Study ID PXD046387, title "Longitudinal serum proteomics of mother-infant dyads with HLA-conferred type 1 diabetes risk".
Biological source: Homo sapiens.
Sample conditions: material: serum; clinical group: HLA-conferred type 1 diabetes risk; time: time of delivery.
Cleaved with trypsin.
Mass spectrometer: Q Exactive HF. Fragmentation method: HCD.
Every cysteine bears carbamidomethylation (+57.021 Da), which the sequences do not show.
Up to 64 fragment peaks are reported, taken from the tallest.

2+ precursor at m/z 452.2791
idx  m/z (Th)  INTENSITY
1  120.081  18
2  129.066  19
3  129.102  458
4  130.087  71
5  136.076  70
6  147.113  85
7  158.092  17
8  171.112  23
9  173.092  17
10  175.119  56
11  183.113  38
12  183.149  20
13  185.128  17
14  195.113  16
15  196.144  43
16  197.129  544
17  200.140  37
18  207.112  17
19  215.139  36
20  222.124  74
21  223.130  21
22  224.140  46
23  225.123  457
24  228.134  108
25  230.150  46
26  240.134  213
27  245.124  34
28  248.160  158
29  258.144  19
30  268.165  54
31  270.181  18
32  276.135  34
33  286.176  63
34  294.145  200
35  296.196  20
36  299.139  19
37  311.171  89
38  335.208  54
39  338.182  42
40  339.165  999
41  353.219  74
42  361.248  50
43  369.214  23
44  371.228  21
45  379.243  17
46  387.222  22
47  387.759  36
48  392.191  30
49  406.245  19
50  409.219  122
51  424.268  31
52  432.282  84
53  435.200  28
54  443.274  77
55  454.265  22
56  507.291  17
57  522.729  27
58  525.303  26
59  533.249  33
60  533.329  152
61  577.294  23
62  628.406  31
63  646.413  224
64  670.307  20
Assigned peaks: y1 at 147.113 | y2 at 248.160 | y3 at 361.248 | y4 at 432.282 | y5 at 533.329 | y6 at 646.413 | y7^2 at 387.759 | b2 at 258.144 | b3 at 371.228 | y1-H2O at 129.102 | y1-NH3 at 130.087 | y6-H2O at 628.406 | y7-NH3^2 at 379.243 | b2-H2O at 240.134 | b3-H2O at 353.219 | b4-H2O at 454.265 | b5-H2O at 525.303 | a2 at 230.150 | precursor-H2O^2 at 443.274 | LTA-H2O internal at 268.165 | LTA internal at 286.176 | TALT internal at 387.222
First choice: EKLTALTK (very high)
Mods: none
Chemical formula: C40H74N10O13
Calculated monoisotopic mass: 902.5437 Da
Precursor error: -0.0 ppm
Explained intensity: 36%
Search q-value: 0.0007
Species: Homo sapiens
Precursor neutral mass: 902.544 Da